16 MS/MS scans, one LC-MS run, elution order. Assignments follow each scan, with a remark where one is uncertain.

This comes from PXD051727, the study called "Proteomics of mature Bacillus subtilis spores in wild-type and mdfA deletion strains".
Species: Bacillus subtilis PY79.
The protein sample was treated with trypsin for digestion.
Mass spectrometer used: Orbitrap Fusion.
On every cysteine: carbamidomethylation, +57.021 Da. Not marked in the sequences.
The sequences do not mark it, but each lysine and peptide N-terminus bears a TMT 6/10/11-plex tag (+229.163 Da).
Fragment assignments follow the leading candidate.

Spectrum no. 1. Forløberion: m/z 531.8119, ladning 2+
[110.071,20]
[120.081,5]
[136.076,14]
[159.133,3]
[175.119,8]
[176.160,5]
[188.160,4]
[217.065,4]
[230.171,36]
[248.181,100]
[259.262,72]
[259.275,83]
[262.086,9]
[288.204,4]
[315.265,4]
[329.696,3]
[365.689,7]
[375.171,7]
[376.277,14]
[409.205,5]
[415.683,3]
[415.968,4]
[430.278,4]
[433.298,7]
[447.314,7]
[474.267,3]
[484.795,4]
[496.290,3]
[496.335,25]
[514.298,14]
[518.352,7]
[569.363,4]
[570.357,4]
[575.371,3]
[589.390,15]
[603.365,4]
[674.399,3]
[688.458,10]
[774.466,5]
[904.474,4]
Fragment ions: nothing assigned
Call: no peptide assigned

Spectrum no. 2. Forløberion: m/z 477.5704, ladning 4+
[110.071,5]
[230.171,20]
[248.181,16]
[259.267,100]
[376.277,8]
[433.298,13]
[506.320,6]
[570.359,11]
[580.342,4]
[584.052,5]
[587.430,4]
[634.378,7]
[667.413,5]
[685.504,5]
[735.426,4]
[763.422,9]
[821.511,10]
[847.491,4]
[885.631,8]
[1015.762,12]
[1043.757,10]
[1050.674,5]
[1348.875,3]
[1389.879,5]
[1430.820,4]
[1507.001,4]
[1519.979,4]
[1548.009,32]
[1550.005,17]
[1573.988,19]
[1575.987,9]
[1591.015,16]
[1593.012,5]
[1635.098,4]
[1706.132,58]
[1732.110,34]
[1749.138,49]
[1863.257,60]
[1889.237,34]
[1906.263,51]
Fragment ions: nothing assigned
Call: not identified

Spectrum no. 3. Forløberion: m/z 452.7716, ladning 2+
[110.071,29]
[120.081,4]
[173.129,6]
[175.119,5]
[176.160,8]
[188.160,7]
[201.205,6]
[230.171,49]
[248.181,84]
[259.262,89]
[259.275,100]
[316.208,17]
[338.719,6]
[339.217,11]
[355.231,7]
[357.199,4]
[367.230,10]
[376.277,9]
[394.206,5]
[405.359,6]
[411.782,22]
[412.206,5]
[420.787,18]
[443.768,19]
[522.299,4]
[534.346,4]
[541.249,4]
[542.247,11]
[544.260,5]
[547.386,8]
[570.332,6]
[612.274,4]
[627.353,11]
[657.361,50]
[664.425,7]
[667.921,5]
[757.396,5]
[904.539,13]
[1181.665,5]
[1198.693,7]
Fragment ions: nothing assigned
Call: not identified

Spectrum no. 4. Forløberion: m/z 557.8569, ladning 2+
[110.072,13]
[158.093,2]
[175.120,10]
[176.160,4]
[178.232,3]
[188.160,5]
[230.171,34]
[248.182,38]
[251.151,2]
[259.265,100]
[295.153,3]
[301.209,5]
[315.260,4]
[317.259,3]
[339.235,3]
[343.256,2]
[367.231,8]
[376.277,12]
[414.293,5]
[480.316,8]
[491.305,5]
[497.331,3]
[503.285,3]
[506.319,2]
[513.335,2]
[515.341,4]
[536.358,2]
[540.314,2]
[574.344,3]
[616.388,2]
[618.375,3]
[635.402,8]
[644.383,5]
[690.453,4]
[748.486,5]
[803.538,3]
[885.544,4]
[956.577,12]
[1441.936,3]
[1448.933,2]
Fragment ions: 175.120 y1 +R | 635.402 y5 | 748.486 y6 +L | 367.231 b1 +H | 480.316 b2 +L | 690.453 b4 +PL | 803.538 b5 +L | 158.093 y1-NH3 | 295.153 y2-NH3 | 618.375 y5-NH3 | 339.235 a1 | 110.072 imm H | 230.171 tag ion
Call: HLPLLHR
Est. probability: 85%
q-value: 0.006; Taxon: Bacillus subtilis

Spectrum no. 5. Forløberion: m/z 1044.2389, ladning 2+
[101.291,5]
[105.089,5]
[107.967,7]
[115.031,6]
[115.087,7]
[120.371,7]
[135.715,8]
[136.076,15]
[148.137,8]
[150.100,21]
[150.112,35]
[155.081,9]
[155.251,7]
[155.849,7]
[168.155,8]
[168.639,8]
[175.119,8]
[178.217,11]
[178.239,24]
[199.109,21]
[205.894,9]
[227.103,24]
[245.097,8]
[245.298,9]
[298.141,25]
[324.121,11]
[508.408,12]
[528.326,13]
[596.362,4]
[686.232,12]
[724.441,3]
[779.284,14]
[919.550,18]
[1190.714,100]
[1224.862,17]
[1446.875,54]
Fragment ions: nothing assigned
Call: unknown

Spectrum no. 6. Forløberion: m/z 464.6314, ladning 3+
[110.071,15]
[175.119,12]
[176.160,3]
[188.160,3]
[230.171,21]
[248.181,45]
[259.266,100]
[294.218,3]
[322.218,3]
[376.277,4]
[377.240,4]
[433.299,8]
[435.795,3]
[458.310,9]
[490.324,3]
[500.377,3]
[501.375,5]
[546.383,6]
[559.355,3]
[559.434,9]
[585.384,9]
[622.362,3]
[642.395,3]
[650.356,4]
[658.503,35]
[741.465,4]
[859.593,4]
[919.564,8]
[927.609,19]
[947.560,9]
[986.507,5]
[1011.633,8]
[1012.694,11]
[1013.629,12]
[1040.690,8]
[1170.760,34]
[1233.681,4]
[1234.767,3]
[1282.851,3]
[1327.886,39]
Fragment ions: 175.119 y1 +R | 458.310 y4 +GLL | 559.355 y5 +T | 294.218 b1++ +K | 642.395 y6-CH4SO | 741.465 y7-CH4SO | 927.609 b5-CH4SO | 1040.690 b6-CH4SO | 559.434 a1 | 658.503 a2 | 230.171 tag ion
Call: KVM(ox)TGLLR
Est. probability: 70%

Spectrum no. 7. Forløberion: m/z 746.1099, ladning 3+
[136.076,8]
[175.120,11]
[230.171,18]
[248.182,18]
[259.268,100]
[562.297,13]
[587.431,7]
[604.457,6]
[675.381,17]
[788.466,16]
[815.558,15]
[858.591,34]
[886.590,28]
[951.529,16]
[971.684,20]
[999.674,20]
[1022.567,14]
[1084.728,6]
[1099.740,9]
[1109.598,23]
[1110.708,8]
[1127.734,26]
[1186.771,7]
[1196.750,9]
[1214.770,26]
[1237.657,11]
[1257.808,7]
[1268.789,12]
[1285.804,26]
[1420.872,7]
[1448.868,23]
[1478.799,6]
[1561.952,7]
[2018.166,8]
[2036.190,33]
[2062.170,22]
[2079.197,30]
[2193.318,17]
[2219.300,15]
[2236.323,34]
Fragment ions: 175.120 y1 +R | 1448.868 y9 | 1561.952 y10 +I | 562.297 b4 | 675.381 b5 +L | 788.466 b6 +I | 2062.170 b14 | 136.076 imm Y
Call: TGSSLIQVIKNLWYR
Est. probability: 40%

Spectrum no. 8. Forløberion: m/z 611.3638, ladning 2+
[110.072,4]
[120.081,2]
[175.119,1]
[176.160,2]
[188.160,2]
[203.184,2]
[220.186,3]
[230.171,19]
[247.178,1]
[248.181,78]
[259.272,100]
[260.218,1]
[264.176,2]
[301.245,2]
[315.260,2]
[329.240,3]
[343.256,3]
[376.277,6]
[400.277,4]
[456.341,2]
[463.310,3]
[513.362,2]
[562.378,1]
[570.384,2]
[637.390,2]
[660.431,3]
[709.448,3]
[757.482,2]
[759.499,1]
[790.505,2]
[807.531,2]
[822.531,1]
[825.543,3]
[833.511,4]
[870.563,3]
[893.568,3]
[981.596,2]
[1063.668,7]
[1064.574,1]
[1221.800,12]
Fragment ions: 376.277 y1 +K | 463.310 y2 +S | 343.256 b1 +L | 400.277 b2 +G | 315.260 a1 | 230.171 tag ion
Call: LGTQESK as its M+1 isotope
Est. probability: 15%
Close rivals: LASFLSAQR, 10%
The evidence is split between these peptides.

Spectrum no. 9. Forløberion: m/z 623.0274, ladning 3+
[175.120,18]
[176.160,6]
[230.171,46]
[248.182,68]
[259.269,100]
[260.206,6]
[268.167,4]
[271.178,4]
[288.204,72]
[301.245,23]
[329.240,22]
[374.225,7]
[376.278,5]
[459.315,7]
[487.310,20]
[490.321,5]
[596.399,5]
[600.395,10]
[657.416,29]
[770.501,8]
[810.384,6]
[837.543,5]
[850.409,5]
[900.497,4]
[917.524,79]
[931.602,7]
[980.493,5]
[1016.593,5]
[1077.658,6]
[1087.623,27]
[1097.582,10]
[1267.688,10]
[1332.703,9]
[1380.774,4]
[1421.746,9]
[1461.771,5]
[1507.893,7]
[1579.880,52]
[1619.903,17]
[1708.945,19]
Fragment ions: nothing assigned
Call: unknown

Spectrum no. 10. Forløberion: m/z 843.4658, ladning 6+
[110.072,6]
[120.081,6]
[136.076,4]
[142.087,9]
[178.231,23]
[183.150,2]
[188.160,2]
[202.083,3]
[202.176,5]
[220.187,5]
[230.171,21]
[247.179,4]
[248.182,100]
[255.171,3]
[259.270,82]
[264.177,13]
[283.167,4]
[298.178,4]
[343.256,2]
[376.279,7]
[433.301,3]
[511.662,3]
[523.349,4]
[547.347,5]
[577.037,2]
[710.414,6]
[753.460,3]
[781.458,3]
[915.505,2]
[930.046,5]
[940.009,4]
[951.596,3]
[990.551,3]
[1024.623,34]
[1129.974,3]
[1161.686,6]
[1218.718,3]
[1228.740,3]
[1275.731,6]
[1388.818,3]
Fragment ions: nothing assigned
Call: unknown

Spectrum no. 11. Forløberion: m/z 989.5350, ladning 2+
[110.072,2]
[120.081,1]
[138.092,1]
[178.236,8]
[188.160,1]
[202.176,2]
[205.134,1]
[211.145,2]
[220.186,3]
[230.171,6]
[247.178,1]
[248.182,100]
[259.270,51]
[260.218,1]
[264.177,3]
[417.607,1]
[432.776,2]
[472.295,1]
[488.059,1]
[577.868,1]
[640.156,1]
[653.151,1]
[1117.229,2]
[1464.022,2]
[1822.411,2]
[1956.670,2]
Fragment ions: nothing assigned
Call: unidentified

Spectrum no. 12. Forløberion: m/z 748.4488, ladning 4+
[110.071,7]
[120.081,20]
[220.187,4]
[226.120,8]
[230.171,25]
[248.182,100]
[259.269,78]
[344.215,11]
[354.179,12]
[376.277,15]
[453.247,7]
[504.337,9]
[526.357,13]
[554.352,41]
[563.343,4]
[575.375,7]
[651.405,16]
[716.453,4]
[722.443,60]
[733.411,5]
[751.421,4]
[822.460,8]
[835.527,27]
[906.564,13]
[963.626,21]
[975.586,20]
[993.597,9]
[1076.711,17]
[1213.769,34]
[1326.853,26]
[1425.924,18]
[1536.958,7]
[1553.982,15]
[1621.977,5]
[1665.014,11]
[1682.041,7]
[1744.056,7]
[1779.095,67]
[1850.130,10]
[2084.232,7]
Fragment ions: nothing assigned
Call: no reliable match

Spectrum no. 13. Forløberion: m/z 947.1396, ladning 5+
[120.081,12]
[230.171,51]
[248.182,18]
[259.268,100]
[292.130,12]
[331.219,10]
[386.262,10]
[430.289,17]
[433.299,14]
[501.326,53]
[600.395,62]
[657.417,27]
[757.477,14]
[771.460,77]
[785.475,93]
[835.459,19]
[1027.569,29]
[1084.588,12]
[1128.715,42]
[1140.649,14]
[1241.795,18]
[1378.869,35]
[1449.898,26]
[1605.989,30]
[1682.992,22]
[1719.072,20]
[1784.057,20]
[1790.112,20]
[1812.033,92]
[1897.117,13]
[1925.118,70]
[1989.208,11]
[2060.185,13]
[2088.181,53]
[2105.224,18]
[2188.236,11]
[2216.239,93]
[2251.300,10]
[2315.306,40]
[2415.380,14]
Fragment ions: nothing assigned
Call: no reliable match

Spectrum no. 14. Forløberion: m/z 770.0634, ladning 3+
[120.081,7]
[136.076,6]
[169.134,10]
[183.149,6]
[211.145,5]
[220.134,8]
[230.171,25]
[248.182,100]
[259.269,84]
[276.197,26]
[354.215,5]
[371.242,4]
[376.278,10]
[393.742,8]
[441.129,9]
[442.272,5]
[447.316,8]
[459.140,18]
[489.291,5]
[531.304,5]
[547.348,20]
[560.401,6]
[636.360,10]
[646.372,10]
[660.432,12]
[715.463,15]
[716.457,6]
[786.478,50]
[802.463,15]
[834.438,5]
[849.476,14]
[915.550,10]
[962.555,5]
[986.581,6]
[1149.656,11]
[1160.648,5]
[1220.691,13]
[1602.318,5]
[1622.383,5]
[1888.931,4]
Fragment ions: nothing assigned
Call: none found

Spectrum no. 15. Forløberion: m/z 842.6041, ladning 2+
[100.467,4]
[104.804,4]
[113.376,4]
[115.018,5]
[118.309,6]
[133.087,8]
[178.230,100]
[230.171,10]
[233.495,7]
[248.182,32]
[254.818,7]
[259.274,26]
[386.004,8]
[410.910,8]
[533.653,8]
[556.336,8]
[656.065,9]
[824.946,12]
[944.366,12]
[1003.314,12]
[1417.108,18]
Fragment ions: nothing assigned
Call: no peptide assigned

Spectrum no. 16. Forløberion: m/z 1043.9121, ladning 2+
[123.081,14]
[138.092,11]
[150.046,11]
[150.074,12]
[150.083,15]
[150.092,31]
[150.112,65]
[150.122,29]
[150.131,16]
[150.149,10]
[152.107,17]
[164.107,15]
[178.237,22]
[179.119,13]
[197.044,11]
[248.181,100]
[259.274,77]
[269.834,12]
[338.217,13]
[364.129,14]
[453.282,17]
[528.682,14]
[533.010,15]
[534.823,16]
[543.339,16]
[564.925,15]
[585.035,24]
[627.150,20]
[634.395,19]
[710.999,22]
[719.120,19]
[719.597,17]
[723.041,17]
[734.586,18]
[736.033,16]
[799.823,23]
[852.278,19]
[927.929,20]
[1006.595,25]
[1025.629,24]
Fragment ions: nothing assigned
Call: unidentified